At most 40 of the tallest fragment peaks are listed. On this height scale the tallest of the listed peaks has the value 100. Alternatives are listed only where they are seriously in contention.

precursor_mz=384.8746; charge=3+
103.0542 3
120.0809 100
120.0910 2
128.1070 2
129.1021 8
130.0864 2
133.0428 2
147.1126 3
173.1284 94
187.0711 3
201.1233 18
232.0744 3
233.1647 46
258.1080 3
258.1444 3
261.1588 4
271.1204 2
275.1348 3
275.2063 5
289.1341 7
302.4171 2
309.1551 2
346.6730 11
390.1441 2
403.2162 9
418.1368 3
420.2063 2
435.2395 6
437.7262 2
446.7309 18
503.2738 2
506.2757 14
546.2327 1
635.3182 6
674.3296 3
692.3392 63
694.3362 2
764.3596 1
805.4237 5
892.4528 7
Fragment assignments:
y1 +K: 147.1126
y2 +K: 275.2063
y3 +C[+57.0215]: 435.2395
y4 +A: 506.2757
y5 +E: 635.3182
y6 +G: 692.3392
y6^2+: 346.6730
y7 +L: 805.4237
y7^2+: 403.2162
y8 +S: 892.4528
y8^2+: 446.7309
y9^2+ +I: 503.2738
b2 +FI: 261.1588
y1-18: 129.1021
y1-17: 130.0864
y5-18^2+: 309.1551
y6-18: 674.3296
y8-18^2+: 437.7262
a2: 233.1647
internal IS-28: 173.1284
internal GE: 187.0711
internal IS: 201.1233
internal AC[+57.0215]: 232.0744
internal GEA: 258.1080
internal SLG: 258.1444
internal C[+57.0215]K: 289.1341
internal GEAC[+57.0215]: 418.1368
Imm-F: 120.0809
Imm-C(cam): 133.0428
Shortlist:
#1 FISLGEAC[+57.0215]KK (almost certain, 99%)
Molecular formula: C51H85N13O15S
Calculated monoisotopic mass: 1151.6009 Da
Bonds covered: 9 of 9
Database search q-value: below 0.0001
Protein's organism: Homo sapiens
Observed mass: 1151.602 Da
Order not shown by the fragments: none

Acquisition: The sample was prepared from Homo sapiens. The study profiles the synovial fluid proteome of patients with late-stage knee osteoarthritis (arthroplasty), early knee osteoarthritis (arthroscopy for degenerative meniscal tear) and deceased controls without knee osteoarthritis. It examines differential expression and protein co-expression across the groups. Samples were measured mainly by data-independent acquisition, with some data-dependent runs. Conditions of this sample: material: synovial fluid; clinical group: knee osteoarthritis. Digestion of the proteins employed trypsin. Precursors were fragmented using HCD; instrument: Q Exactive HF-X.